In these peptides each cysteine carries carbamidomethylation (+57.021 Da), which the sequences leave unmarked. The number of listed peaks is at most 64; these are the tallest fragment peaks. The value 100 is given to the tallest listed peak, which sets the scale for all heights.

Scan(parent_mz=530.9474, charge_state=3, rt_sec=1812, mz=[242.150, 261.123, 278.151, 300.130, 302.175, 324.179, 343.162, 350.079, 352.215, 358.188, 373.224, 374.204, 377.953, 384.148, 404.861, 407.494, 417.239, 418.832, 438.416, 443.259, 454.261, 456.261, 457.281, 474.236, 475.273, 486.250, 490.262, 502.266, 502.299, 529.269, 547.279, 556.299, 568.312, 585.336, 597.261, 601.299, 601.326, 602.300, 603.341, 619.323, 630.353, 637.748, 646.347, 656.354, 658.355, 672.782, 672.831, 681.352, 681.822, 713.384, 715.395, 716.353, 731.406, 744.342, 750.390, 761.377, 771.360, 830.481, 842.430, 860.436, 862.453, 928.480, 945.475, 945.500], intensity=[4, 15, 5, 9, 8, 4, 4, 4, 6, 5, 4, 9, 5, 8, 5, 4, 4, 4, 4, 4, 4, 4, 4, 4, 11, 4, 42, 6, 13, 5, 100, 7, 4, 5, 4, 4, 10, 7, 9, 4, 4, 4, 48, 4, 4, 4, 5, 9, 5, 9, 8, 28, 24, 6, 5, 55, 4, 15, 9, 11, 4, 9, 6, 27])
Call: TKPYIQVDVGGGQTK [0.90]
Theoretical neutral mass: 1589.8413 Da | Mass error: -13.2 ppm | Intensity explained: 73% | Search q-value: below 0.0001 | Taxon: Bos taurus | Observed mass: 1589.820 Da
Labelled peaks: 242.150 internal IQ | 261.123 internal PY | 300.130 internal GGGQ | 302.175 b5^2 | 343.162 internal QVD | 374.204 internal PYI | 486.250 y10-NH3^2 | 490.262 b4 | 502.299 internal KPYI | 529.269 y6-H2O | 547.279 y6 | 585.336 b5-H2O | 601.326 internal PYIQV | 603.341 b5 | 646.347 y7 | 672.831 y13-NH3^2 | 681.352 y13^2 | 713.384 b6-H2O | 716.353 internal PYIQVD | 731.406 b6 | 744.342 y8-NH3 | 761.377 y8 | 830.481 b7 | 842.430 y9-H2O | 860.436 y9 | 928.480 b8-NH3 | 945.500 b8

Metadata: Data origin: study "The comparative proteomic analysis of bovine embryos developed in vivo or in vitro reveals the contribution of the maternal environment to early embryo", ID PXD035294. The sample material stems from Bos taurus. The study compares the proteome of bovine embryos developed in vivo (recovered from superovulated, inseminated donors) with embryos produced in vitro, to assess the maternal contribution to early development. Pools of 4 grade-1 embryos at five stages (4-6 cell, 8-12 cell, morula, compact morula, blastocyst) were analysed by label-free quantitative nanoLC-MS/MS, with 3-4 pools per origin and stage. Recorded for this sample: material: pool of 4 embryos; time: blastocyst. enzyme=trypsin. Measurements were performed with timsTOF as the instrument.